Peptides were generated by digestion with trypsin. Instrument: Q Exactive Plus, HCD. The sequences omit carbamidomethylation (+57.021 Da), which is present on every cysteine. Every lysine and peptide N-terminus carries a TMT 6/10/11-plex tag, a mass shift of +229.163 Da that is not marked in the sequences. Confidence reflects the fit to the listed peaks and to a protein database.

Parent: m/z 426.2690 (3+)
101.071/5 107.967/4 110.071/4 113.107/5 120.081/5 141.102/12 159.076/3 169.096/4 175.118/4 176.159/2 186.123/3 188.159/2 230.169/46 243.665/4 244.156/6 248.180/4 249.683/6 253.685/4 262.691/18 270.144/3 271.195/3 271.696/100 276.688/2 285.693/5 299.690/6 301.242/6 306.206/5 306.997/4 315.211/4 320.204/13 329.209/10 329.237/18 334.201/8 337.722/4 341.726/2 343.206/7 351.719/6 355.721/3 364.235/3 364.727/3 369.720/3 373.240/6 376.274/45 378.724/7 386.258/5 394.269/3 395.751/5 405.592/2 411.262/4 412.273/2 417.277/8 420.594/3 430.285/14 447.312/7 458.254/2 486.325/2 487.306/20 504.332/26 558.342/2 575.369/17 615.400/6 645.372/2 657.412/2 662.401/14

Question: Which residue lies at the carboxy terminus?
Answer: K, that is, lysine.

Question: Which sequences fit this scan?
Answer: M(ox)ILVAQK - 0.90

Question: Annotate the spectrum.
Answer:
ion	m/z
intact tag	230.169
y1	376.274
y2	504.332
y2-NH3	487.306
y3	575.369
y4-NH3++	329.209
y2-NH3++	244.156
Imm-Q	101.071
y4++	337.722
prec-NH3+++	420.594
y3-NH3	558.342
y2-H2O	486.325
y4-NH3	657.412